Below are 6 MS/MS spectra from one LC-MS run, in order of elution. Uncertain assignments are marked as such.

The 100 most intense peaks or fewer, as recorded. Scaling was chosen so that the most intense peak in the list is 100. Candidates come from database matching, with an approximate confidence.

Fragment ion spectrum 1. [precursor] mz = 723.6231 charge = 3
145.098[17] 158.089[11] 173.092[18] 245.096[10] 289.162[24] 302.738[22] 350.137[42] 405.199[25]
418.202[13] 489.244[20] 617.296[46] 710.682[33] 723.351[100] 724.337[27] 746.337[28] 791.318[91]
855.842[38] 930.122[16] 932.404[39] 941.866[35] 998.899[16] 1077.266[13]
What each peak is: 289.16 y3 +GGR, 418.20 y4 +E, 489.24 y5 +A, 617.30 y7 +GA, 746.34 y8 +E, 932.40 y10 +GE, 791.32 y17++, 855.84 y18++ +E, 941.87 y20++ +GD, 998.90 y21++ +N, 173.09 b2 +TA, 145.10 a2
Candidate peptides: {"TANGDEPSGDAAEGEEGAAEGGR with a sodium ion in place of a proton (+21.982 Da) (unlocalised)": 0.40}

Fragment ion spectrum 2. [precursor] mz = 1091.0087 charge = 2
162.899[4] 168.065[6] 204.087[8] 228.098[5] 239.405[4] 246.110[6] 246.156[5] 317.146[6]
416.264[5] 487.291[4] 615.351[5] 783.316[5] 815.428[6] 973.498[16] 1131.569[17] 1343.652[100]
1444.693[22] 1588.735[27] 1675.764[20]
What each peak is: 246.16 y2 +AR, 416.26 y4 +AV, 487.29 y5 +A, 615.35 y6 +Q, 815.43 y8 +AE, 973.50 y10 +SA, 1131.57 y12 +SA, 1343.65 y14 +PD, 1444.69 y15 +T, 1588.74 y17 +GS, 1675.76 y18 +S, 246.11 b3 +SSA, 317.15 b4 +A, 228.10 b3-H2O
Candidate peptides: {"SSAASTSGSTPDSASAAEQAAVAR picked at isotope +1": 0.99}
Molecular formula: C85H142N28O39
Monoisotopic mass: 2178.9989 Da
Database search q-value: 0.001
Order taken from the database: S1-A3, S5-T6, G8-S9, P11-D12, S13-A14, S15-A16, A17-E18, A21-V22, A23-R24

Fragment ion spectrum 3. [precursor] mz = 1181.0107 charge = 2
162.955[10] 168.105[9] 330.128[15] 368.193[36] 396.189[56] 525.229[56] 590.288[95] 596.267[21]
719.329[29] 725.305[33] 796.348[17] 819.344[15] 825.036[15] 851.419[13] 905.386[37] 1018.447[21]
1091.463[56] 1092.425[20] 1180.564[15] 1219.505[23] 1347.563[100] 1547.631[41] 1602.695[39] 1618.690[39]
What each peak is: 590.29 y6, 719.33 y7 +E, 905.39 y9 +GE, 1091.46 y11 +GE, 1219.51 y12 +Q, 1347.56 y14 +GA, 1547.63 y16 +EA, 1618.69 y17 +A, 396.19 b4-NH3, 525.23 b5-NH3, 596.27 b6-NH3, 725.31 b7-NH3, 796.35 b8-NH3, 330.13 internal EAE
Candidate peptides: {"QQGVEAEAEAGAQGEGEEPSSSGR picked at isotope +1": 0.50, "Q[+0.9840]QGVEAEAEAGAQGEGEEPSSSGR": 0.40}
Deamidation and a 13C precursor both add about 1 Da.

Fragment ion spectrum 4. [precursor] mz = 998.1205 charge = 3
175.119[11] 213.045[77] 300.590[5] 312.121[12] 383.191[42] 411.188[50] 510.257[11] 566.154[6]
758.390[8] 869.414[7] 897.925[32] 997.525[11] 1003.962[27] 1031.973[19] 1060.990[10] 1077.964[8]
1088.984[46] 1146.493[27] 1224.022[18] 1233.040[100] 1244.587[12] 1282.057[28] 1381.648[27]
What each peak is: 175.12 y1 +R, 758.39 y6, 1244.59 y10, 1381.65 y11 +H, 869.41 y15++, 897.93 y16++ +G, 1003.96 y18++ +PD, 1060.99 y20++ +GG, 1233.04 y24++, 1224.02 y24-H2O++, 312.12 b3-NH3, 411.19 b4-NH3, 510.26 b5-NH3
Candidate peptides: {"QEAVVGDDGGGPDGADAVHTEQQQQQQAR picked at isotope +1": 0.80, "Q[+0.9840]EAVVGDDGGGPDGADAVHTEQQQQQQAR": 0.10}
Deamidation and a 13C precursor both add about 1 Da.

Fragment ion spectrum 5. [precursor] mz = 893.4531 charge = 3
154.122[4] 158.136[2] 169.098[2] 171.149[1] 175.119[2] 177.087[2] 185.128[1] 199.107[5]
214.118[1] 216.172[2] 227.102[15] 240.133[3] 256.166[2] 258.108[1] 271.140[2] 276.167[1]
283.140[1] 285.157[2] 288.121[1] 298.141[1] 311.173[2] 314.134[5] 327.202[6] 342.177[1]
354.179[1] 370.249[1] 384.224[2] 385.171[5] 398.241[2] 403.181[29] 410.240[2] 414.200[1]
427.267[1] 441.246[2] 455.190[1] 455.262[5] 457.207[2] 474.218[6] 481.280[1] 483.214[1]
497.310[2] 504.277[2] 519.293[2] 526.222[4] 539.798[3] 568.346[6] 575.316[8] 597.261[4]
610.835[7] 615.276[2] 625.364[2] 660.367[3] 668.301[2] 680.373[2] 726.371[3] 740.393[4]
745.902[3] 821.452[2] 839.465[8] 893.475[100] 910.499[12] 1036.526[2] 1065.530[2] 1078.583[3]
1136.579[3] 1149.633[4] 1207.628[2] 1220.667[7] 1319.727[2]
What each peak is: 177.09 y2 +SA, 403.18 y4 +PE, 474.22 y5 +A, 185.13 b2 +AL, 256.17 b3 +A, 327.20 b4 +A, 398.24 b5 +A, 455.26 b6 +G, 568.35 b7 +L, 625.36 b8 +G, 740.39 b9 +D, 839.47 b10 +V, 910.50 b11 +A, 1078.58 b13 +PA, 1149.63 b14 +A, 1220.67 b15 +A, 1319.73 b16 +V, 288.12 y3-H2O, 385.17 y4-H2O, 821.45 b10-H2O, 427.27 a6, 169.10 internal AP, 199.11 internal PE-CO, 214.12 internal AAA, 227.10 internal PE, 240.13 internal APA, 258.11 internal GEA, 271.14 internal AAAG, 285.16 internal AVGG, 298.14 internal APE, 311.17 internal APAA, 314.13 internal PES, 410.24 internal PAAAV
Candidate peptides: {"ALAAAGLGDVAPAAAVGGGVAGGEAAASAPESA picked at isotope +1": 0.99}
Molecular formula: C113H185N33O42
Monoisotopic mass: 2676.3355 Da
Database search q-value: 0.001
Order taken from the database: A1-L2, P12-A13, G17-S28, P30-E31, S32-A33

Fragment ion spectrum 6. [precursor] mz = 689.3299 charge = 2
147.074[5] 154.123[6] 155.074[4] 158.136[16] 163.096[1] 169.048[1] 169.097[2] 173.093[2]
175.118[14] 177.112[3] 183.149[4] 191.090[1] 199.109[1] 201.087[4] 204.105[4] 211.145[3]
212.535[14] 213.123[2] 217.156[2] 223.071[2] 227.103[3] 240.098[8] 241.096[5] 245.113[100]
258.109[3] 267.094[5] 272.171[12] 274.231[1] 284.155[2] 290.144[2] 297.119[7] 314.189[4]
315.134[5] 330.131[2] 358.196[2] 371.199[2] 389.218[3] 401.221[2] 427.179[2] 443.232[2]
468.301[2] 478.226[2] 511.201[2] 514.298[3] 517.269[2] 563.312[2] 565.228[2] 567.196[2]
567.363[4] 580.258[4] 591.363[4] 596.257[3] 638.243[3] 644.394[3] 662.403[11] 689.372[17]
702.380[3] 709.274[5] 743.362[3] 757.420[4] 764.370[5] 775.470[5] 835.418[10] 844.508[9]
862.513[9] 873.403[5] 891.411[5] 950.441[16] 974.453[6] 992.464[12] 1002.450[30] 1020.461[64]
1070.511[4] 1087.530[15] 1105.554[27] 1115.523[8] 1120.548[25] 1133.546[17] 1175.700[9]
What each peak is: 245.11 y2 +PE, 358.20 y3 +I, 580.26 y5 +AE[+21.9819], 764.37 y7 +AL, 835.42 y8 +A, 950.44 y9 +D, 1120.55 y11 +GL, 258.11 b2 +EQ, 315.13 b3 +G, 1020.46 b10, 1133.55 b11 +I, 227.10 y2-H2O, 240.10 b2-H2O, 297.12 b3-H2O, 1002.45 b10-H2O, 1115.52 b11-H2O, 992.46 a10, 1105.55 a11, 183.15 internal IP-CO, 211.15 internal IP, 223.07 internal AE[+21.9819]
Candidate peptides: {"EQGLDAALAEIPE + a sodium ion in place of a proton (+21.982 Da) (site open)": 0.90}

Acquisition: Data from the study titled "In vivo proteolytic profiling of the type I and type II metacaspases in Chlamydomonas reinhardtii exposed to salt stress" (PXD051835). The sample derives from Chlamydomonas reinhardtii. Protease for the digest: trypsin. Instrument = Q Exactive HF.